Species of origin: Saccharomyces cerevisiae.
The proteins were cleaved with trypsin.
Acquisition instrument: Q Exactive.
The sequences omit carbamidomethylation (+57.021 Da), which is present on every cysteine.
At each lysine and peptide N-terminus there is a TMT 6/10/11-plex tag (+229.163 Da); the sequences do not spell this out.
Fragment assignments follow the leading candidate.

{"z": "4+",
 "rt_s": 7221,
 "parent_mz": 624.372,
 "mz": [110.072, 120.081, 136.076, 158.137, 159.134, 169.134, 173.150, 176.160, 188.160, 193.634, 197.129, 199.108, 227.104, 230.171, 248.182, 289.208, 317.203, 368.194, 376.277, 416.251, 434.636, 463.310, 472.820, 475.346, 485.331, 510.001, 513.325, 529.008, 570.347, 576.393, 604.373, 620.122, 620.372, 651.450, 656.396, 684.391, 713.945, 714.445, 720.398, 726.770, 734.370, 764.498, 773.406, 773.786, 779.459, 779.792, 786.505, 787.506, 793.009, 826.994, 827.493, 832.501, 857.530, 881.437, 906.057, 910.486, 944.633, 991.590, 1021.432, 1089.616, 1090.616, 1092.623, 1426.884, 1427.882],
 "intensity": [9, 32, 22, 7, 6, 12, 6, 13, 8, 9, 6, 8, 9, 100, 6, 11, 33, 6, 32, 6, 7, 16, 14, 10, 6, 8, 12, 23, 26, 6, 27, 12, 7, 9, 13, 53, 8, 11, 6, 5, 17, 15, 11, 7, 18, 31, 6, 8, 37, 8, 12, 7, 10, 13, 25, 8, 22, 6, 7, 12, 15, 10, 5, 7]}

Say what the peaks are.
376.277  y_1 +K
944.633  y_4 +PNK
472.820  y_4++
651.450  y_5++ +K
434.636  y_5+++
764.498  y_7++ +PE
510.001  y_7+++
793.009  y_8++ +G
529.008  y_8+++
857.530  y_9++ +E
906.057  y_10++ +P
604.373  y_10+++
991.590  y_12++ +GN
726.770  y_14+++ +PV
317.203  b_1 +S
513.325  b_3 +PV
570.347  b_4 +G
684.391  b_5 +N
910.486  b_7 +PE
289.208  a_1
485.331  a_3
656.396  a_5
620.122  precursor-NH3++++
169.134  internal PV-CO
197.129  internal PV
199.108  internal PE-CO
227.104  internal PE
368.194  internal PVGN
230.171  intact tag
620.372  precursor-NH3++++ iso1

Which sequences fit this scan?
SPVGNPEGPEKPNKK (very high)

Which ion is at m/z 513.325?
That peak, m/z 513.325, is b_3: the first 3 residues (SPV), charge 1+.